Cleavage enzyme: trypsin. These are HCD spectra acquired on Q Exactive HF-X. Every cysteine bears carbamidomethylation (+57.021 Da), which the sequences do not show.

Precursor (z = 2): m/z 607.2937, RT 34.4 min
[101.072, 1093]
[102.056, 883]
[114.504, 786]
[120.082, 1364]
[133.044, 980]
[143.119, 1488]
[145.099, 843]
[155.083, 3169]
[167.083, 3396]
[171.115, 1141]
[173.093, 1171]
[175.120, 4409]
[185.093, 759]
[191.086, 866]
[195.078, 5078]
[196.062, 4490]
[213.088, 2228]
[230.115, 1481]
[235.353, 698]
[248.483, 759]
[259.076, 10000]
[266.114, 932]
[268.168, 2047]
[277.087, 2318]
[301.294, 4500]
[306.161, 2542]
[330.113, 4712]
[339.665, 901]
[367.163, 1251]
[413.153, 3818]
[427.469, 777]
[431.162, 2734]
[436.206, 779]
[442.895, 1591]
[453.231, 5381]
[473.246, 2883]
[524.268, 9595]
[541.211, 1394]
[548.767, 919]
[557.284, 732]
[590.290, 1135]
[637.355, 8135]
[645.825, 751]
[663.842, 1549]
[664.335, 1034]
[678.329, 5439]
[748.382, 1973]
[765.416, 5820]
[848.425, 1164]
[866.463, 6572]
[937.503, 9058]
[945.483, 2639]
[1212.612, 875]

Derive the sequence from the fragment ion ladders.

From precursor m/z 607.2937 and charge 2+, the neutral mass comes to 1212.573 Da.

Stepping through the y ions from the C-terminus, beginning from water plus a proton (19.018):
y1 175.120: +156.102 = R
y2 306.161: +131.041 = M
y3 453.231: +147.070 = F
y4 524.268: +71.037 = A
y5 637.355: +113.087 = L/I
y6 765.416: +128.061 = Q
y7 866.463: +101.047 = T
y8 937.503: +71.040 = A
From the last y ion to the whole peptide (MH+): 276.08 = possibly E + M(+15.99)

Putting the steps together: [276.08 Da]ATQLAFMR. This is not a full sequence. Any L could be I.

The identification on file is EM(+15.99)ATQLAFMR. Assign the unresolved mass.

- EM(+15.99): calculated 276.078, observed 276.08
The whole peptide comes to 1212.563 Da, against 1212.573 measured.

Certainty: 0.99
Annotated peaks: 101.072 is Imm-Q; 102.056 is a1; 120.082 is Imm-F; 145.099 is int AT-28; 155.083 is int AT-18; 173.093 is int AT; 175.120 is y1; 213.088 is b2-64; 230.115 is int TQ; 259.076 is b2-18; 277.087 is b2; 306.161 is y2; 330.113 is b3-18; 431.162 is b4-18; 436.206 is y3-17; 453.231 is y3; 524.268 is y4; 637.355 is y5; 748.382 is y6-17; 765.416 is y6; 866.463 is y7; 937.503 is y8